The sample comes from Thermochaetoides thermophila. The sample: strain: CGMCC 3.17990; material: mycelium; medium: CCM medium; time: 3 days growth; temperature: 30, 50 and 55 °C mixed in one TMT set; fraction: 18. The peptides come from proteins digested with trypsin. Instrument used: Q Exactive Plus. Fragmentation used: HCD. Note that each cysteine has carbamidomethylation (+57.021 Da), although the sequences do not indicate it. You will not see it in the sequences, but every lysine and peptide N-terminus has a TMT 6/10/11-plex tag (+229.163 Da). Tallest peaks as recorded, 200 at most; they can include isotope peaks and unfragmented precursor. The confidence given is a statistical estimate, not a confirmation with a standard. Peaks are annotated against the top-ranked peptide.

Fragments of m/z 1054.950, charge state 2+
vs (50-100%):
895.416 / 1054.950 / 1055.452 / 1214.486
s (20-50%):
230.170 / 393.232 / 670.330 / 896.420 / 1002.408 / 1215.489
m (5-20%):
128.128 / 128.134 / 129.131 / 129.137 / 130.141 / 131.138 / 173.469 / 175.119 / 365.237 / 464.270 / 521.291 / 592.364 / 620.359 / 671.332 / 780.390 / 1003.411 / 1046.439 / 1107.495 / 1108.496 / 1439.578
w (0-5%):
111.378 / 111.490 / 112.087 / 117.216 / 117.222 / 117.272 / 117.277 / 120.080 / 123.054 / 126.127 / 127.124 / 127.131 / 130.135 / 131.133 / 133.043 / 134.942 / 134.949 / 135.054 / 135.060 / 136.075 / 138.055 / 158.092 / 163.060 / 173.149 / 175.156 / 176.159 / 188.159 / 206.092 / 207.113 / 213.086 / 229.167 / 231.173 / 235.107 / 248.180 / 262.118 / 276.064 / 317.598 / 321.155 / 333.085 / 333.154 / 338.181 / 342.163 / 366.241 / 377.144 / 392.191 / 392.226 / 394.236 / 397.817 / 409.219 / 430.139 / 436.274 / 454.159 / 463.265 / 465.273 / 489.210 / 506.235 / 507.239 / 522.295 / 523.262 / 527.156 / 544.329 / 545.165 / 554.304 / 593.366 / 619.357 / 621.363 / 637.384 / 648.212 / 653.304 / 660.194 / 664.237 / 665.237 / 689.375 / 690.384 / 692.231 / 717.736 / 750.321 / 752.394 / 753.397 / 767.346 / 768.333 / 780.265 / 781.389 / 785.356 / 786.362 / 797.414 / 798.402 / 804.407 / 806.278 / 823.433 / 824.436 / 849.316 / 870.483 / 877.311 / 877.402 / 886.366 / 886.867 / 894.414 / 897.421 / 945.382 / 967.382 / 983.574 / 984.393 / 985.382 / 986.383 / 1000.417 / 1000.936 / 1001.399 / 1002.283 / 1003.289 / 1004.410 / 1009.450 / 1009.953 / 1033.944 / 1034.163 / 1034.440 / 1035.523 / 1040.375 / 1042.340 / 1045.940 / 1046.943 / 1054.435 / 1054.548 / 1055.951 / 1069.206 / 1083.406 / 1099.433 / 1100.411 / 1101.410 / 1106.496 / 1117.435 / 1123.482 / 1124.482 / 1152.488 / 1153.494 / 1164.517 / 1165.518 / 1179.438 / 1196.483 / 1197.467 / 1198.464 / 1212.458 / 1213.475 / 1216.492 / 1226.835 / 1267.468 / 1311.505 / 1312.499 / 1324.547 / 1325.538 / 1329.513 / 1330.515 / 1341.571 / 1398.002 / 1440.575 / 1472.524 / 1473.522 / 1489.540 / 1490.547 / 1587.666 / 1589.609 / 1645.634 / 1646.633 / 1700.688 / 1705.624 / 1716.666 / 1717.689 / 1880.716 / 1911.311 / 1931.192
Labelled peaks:
175.119,y1
338.181,y2
409.219,y3
523.262,y4
670.330,y5
785.356,y6
945.382,y7
1002.408,y8
1117.435,y9
1214.486,y10
1329.513,y11
1489.540,y12
1645.634,y14
1716.666,y15
393.232,b1
464.270,b2
521.291,b3
620.359,b4
780.390,b5
895.416,b6
1107.495,b8
1164.517,b9
1324.547,b10
1439.578,b11
1700.688,b13
158.092,y1-NH3
321.155,y2-NH3
392.191,y3-NH3
506.235,y4-NH3
653.304,y5-NH3
767.346,y6-H2O
768.333,y6-NH3
984.393,y8-H2O
985.382,y8-NH3
1099.433,y9-H2O
1100.411,y9-NH3
1196.483,y10-H2O
1197.467,y10-NH3
1311.505,y11-H2O
1312.499,y11-NH3
1472.524,y12-NH3
877.402,b6-H2O
365.237,a1
436.274,a2
592.364,a4
752.394,a5
1045.940,parent-H2O++
1046.439,parent-NH3++
1054.950,parent++
207.113,internal AY-CO
213.086,internal DP
235.107,internal AY
262.118,internal FN
276.064,internal CD
333.085,internal DGC
333.154,internal FNA
377.144,internal DFN
430.139,internal PDGC
545.165,internal PDGCD
692.231,internal PDGCDF
112.087,imm R-NH3
120.080,imm F
133.043,imm C(cam)
136.075,imm Y
230.170,tag ion
126.127,reporter ion
127.124,reporter ion
127.131,reporter ion
128.128,reporter ion
128.134,reporter ion
129.131,reporter ion
129.137,reporter ion
130.135,reporter ion
130.141,reporter ion
131.133,reporter ion
131.138,reporter ion
231.173,tag ion M+1
366.241,a1 M+1
394.236,b1 M+1
465.273,b2 M+1
507.239,y4-NH3 M+1
522.295,b3 M+1
593.366,a4 M+1
621.363,b4 M+1
671.332,y5 M+1
753.397,a5 M+1
781.389,b5 M+1
786.362,y6 M+1
896.420,b6 M+1
897.421,b6 M+2
986.383,y8-NH3 M+1
1003.411,y8 M+1
1004.410,y8 M+2
1046.943,parent-NH3++ M+1
1055.452,parent++ M+1
1055.951,parent++ M+2
1101.410,y9-NH3 M+1
1108.496,b8 M+1
1165.518,b9 M+1
1198.464,y10-NH3 M+1
1215.489,y10 M+1
1216.492,y10 M+2
1330.515,y11 M+1
1440.575,b11 M+1
1473.522,y12-NH3 M+1
1490.547,y12 M+1
1646.633,y14 M+1
Proposed sequence: YAGVCDPDGCDFNAYR
Assignment confidence: 99%
Formula: C87[13C]4H130N23[15N]O30S2; Monoisotopic mass: 2107.8931 Da; Cleavages seen: 15 of 15; Source protein: Glucanase (CTHT_0031000, G0S477); Residues: 271-286; Species: Chaetomium thermophilum; Observed mass: 2107.885 Da; Order not fixed by the main ion series: none